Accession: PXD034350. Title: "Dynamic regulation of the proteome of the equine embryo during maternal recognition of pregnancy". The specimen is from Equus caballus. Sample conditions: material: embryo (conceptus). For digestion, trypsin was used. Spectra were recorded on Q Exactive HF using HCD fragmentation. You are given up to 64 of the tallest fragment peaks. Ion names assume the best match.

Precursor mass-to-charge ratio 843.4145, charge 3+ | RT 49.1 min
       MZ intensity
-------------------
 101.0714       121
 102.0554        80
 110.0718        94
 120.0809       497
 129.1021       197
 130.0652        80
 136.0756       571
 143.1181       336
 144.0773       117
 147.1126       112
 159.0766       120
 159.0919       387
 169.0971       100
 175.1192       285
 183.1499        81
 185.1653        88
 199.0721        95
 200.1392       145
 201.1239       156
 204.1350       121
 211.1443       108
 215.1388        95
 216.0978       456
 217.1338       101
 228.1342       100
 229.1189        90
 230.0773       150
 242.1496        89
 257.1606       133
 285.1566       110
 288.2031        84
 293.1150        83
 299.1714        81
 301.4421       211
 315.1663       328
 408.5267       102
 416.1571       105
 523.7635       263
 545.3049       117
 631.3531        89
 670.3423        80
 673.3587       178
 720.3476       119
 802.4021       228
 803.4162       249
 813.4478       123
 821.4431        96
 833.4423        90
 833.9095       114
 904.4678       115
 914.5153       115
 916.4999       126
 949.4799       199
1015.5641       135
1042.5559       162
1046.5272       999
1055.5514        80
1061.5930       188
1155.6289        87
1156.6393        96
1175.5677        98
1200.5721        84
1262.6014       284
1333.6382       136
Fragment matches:
  175.1192 y1
  288.2031 y2
  545.3049 y4
  673.3587 y5
  802.4021 y6
  949.4799 y7
  1046.5272 y8
  523.7635 y8(2+)
  1175.5677 y9
  1262.6014 y10
  1333.6382 y11
  216.0978 b2
  315.1663 b3
  833.4423 b7
  199.0721 b2-NH3
  159.0766 int AS
  242.1496 int QL
  293.1150 int YE
  101.0714 immonium Q
  102.0554 immonium E
  120.0809 immonium F
  136.0756 immonium Y
Proposed sequence: TNVLYELAQYASEPFEQEQLR
Reliability: confident
Next best: none close
PTMs: none
Theoretical neutral mass: 2527.2231 Da
Error: -0.6 ppm
Backbone bonds with an ion: 13 of 20
Source protein: NADPH--cytochrome P450 reductase (POR, A0A9L0S2P0)
Organism: Equus caballus
Precursor neutral mass: 2527.222 Da